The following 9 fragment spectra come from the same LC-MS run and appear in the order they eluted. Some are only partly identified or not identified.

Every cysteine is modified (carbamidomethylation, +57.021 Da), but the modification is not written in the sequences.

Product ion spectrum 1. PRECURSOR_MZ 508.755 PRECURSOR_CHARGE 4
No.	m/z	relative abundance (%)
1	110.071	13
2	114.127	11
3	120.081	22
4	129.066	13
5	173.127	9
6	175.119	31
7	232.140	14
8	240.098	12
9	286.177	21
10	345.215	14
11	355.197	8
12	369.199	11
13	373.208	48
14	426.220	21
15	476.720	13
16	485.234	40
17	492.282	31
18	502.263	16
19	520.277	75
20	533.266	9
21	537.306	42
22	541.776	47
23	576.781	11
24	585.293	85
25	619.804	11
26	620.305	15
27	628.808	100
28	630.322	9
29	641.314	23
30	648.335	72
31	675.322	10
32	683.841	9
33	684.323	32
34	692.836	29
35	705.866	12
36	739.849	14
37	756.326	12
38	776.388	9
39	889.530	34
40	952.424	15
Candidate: SK(+70.04)SFQQSSLGRDSQGHGR
Est. probability: 65%
Assignments: 110.071: immonium H, 120.081: immonium F, 175.119: y1+, 232.140: y2+, 286.177: b2+, 345.215: a3+, 355.197: b3-H2O+, 369.199: y3+, 373.208: b3+, 426.220: y4+, 476.720: y9-NH3++, 485.234: y9++, 492.282: a4+, 502.263: b4-H2O+, 520.277: b4+, 533.266: y10-NH3++, 541.776: y10++, 576.781: y11-NH3++, 585.293: y11++, 619.804: y12-H2O++, 620.305: y12-H2O++ isotope, 628.808: y12++, 630.322: b5-H2O+, 641.314: y6+, 648.335: b5+, 684.323: y13-NH3++, 692.836: y13++, 776.388: b6+

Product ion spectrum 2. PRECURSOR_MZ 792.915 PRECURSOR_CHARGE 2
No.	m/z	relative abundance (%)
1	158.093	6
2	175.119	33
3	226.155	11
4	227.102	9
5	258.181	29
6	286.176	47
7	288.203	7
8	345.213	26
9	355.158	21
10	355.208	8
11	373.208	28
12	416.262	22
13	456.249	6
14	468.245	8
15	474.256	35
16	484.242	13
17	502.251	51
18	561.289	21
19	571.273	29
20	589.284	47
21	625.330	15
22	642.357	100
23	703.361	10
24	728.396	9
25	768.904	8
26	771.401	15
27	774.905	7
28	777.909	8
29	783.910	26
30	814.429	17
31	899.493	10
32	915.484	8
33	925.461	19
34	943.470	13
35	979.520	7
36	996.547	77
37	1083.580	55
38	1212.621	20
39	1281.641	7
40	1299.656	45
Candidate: SK(+70.04)SESPKEPEQLR
Est. probability: 85%
Assignments: 158.093: y1-NH3+, 175.119: y1+, 226.155: int PK, 227.102: int EP, 258.181: a2+, 286.176: b2+, 288.203: y2+, 345.213: a3+, 373.208: b3+, 416.262: y3+, 468.245: int PEQL, 474.256: a4+, 484.242: b4-H2O+, 502.251: b4+, 561.289: a5+, 571.273: b5-H2O+, 589.284: b5+, 625.330: y5-NH3+, 642.357: y5+, 771.401: y6+, 783.910: precursor-H2O++, 814.429: b7+, 899.493: y7+, 915.484: a8+, 925.461: b8-H2O+, 943.470: b8+, 979.520: y8-NH3+, 996.547: y8+, 1083.580: y9+, 1212.621: y10+, 1281.641: y11-H2O+, 1299.656: y11+

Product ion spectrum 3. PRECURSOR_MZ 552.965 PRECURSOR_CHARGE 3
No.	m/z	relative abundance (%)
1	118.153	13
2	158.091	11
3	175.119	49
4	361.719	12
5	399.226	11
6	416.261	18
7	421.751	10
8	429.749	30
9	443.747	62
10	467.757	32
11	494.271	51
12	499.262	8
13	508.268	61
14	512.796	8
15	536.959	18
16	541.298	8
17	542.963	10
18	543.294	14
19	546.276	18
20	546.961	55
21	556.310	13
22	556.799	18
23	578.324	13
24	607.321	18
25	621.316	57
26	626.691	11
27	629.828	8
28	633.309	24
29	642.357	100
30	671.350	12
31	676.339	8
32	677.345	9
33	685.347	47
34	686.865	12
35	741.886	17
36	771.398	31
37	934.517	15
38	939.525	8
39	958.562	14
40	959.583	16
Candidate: unassigned

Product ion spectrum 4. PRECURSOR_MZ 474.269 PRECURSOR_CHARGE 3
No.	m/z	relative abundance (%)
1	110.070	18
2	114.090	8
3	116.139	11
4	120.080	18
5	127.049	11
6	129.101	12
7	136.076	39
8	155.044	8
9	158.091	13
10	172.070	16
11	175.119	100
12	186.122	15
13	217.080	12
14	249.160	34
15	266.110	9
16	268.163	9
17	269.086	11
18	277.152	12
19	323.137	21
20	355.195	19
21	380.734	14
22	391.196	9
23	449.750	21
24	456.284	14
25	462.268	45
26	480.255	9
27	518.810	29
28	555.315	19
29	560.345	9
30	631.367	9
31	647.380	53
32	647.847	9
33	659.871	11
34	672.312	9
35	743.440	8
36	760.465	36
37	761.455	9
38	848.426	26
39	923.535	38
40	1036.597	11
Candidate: GNNVLYISTQK(+28.03)R
Est. probability: 85%
Assignments: 136.076: immonium Y, 155.044: b2-NH3+, 158.091: y1-NH3+, 172.070: b2+, 175.119: y1+, 249.160: int LY-CO, 269.086: b3-NH3+, 277.152: int LY, 380.734: y6++, 462.268: y7++, 480.255: b5-H2O+, 518.810: y8++, 560.345: y4+, 647.380: y5+, 743.440: y6-NH3+, 760.465: y6+, 923.535: y7+, 1036.597: y8+

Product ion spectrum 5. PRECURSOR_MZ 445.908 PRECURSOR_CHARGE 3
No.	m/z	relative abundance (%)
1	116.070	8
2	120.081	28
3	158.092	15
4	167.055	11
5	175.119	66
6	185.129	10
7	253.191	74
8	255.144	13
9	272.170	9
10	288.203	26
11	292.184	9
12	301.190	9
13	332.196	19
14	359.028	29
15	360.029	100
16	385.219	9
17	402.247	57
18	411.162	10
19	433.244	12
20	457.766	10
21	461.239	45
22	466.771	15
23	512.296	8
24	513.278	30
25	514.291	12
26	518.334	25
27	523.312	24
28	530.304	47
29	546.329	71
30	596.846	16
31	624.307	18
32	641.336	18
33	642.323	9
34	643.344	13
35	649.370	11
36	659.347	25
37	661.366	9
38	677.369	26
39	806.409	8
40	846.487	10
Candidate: IK(+28.03)FEMEQNLR
Est. probability: 85%
Assignments: 120.081: immonium F, 158.092: y1-NH3+, 175.119: y1+, 253.191: b2-NH3+, 288.203: y2+, 385.219: y3-NH3+, 402.247: y3+, 433.244: int K(+28.03)FE, 512.296: y4-H2O+, 513.278: y4-NH3+, 518.334: a4+, 530.304: y4+, 546.329: b4+, 641.336: y5-H2O+, 642.323: y5-NH3+, 649.370: a5+, 659.347: y5+, 677.369: b5+, 806.409: b6+

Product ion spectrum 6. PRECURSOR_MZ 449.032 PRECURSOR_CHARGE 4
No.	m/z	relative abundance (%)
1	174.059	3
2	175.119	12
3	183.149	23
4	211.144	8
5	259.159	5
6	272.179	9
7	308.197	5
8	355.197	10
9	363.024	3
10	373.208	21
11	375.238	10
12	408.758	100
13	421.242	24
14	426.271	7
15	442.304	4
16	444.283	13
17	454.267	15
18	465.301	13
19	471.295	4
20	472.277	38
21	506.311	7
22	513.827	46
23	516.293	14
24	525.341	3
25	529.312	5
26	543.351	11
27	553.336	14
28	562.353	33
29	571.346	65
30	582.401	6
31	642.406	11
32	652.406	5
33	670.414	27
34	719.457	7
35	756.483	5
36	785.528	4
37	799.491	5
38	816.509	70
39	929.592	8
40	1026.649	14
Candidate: ESK(+28.03)VVVPPLPGK(+28.03)AFLR
Est. probability: 85%
Assignments: 175.119: y1+, 183.149: int PL-CO, 211.144: int PL, 308.197: int PPL, 355.197: b3-H2O+, 373.208: b3+, 375.238: y10+++, 408.758: y7++, 442.304: int SK(+28.03)VV, 444.283: a4+, 454.267: b4-H2O+, 465.301: y8++, 472.277: b4+, 506.311: y4+, 513.827: y9++, 529.312: int PGK(+28.03)AF, 543.351: a5+, 553.336: b5-H2O+, 562.353: y10++, 571.346: b5+, 652.406: b6-H2O+, 670.414: b6+, 719.457: y6+, 816.509: y7+, 929.592: y8+, 1026.649: y9+

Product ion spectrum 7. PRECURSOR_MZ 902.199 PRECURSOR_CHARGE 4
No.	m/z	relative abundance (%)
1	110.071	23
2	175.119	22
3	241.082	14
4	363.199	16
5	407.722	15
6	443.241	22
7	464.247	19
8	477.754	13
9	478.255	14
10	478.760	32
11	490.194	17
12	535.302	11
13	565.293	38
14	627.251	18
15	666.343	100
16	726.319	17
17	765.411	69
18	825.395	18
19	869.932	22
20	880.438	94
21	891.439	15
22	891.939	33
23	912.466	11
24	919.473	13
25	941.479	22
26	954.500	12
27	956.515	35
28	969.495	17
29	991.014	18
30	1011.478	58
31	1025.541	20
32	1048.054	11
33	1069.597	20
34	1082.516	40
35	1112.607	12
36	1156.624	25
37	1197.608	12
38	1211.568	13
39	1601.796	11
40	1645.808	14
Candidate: (+32.06)-TERPVNSAALSPNYDHVVLGGGQEAMDVTTTSTR
Est. probability: 40%
Assignments: 110.071: immonium H, 175.119: y1+, 363.199: y3+, 464.247: y4+, 490.194: int PNYD, 565.293: y5+, 627.251: int PNYDH, 666.343: y6+, 726.319: int PNYDHV, 765.411: y7+, 880.438: y8+, 1011.478: y9+, 1082.516: y10+, 1211.568: y11+

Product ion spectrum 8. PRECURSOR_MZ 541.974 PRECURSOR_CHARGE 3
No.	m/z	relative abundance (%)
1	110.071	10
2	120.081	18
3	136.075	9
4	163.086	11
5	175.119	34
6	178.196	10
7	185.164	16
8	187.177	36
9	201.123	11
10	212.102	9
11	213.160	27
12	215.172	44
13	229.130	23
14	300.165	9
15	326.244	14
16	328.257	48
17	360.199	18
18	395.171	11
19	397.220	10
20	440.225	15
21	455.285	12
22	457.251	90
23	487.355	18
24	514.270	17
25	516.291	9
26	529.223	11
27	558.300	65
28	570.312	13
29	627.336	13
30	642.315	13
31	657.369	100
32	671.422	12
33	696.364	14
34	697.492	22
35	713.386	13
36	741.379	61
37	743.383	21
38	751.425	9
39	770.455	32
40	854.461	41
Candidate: not identified

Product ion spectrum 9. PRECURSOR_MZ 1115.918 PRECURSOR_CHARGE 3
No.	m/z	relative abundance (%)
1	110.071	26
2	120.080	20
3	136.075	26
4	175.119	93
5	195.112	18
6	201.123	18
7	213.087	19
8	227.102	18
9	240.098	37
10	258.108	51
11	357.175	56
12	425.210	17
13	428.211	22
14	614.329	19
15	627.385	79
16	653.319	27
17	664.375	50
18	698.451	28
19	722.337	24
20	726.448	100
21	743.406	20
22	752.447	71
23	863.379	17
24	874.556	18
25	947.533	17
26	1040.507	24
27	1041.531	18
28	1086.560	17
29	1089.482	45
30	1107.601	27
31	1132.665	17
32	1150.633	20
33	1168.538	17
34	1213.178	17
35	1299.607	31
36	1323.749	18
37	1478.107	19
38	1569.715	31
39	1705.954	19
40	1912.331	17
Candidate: AALSAGK(+28.03)VPPETIDSVIVGNVMQSSSDAAYLAR
Est. probability: 35%
Assignments: 136.075: immonium Y, 175.119: y1+, 258.108: int DAA, 425.210: y8-NH3++, 627.385: b7+, 664.375: y6+, 698.451: a8+, 726.448: b8+, 1040.507: y10+, 1150.633: b12+, 1168.538: y11+, 1299.607: y12+, 1569.715: y15+

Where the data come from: The sample comes from Mus musculus. The study asks which neuronal proteins are proteolytically processed during glutamate-induced excitotoxicity, using N-terminomics (TAILS) on cultured mouse cortical neurons. Untreated neurons and neurons treated with 100 µM glutamate, with or without 20 µM calpeptin, for 30 or 240 min were differentially dimethyl-labelled and combined 1:1, in three biological replicates. These runs appear to be fractions of a calpeptin plus glutamate, 240 min, replicate 3 mix. Sample conditions: strain: C57BL/6; material: primary cortical neurons (embryonic, 7 days in vitro); medium: neurobasal medium with B27; extract: N-terminal peptide enrichment (TAILS); fraction: fraction 2. The protease here was trypsin. Instrument used: LTQ Orbitrap. Fragmentation used: HCD.